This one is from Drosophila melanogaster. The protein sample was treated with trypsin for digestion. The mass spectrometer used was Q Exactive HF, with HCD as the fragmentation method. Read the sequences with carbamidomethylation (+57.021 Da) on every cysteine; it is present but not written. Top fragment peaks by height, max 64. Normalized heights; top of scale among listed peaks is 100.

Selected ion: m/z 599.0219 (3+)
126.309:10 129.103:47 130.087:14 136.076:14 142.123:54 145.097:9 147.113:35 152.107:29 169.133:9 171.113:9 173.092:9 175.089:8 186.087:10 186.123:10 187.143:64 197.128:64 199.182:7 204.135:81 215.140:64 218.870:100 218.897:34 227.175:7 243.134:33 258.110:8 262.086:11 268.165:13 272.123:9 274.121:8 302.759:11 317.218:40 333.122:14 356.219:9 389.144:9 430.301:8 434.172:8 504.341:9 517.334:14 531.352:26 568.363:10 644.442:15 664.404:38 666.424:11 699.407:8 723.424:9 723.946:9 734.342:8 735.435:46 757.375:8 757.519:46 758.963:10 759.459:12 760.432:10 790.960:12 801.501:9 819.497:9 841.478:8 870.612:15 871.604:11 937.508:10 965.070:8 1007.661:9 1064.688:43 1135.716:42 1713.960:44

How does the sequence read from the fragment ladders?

From precursor m/z 599.0219 and charge 3+, the neutral mass comes to 1794.044 Da.

From a start of water plus a proton (19.018), the y ions read from the C-terminal end:
y1 147.113: +128.095 = K
y2 204.135: +57.022 = G
y3 317.218: +113.083 = L/I
y4 430.301: +113.083 = L/I
y5 531.352: +101.051 = T
y6 644.442: +113.090 = L/I
y7 757.519: +113.077 = L/I
y8 870.612: +113.093 = L/I
y9 1007.661: +137.049 = H
y10 1064.688: +57.027 = G
y11 1135.716: +71.028 = A
From the final y ion to the whole peptide (MH+): 659.34 = a gap of unknown composition

The steps fix {659.34}AGHLLLTLLGK, where a mass stands for residues that they leave open. Any L could be I.

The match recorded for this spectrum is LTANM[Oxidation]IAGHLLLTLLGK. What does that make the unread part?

The gap of 659.34 is LTANM[Oxidation]I, calculated 659.331.
The peptide's calculated mass is 1794.044 Da.

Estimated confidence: 99%
Ion assignments:
ion	m/z
y1	147.113
y2	204.135
y3	317.218
y4	430.301
y5	531.352
y6	644.442
y7	757.519
y8	870.612
y9	1007.661
y9²⁺	504.341
y10	1064.688
y11	1135.716
y11²⁺	568.363
y15²⁺	790.960
y16²⁺	841.478
b2	215.140
y1-H2O	129.103
y1-NH3	130.087
y2-H2O	186.123
y15-CH4SO²⁺	758.963
b2-H2O	197.128
b3-H2O	268.165
a2	187.143
internal TA-CO	145.097
internal LG	171.113
internal TA	173.092
internal AN	186.087
internal LL-CO	199.182
internal LL	227.175
internal NM[Oxidation]	262.086
internal ANM[Oxidation]	333.122
internal TANM[Oxidation]	434.172
y15-CH4SO²⁺ M+1	759.459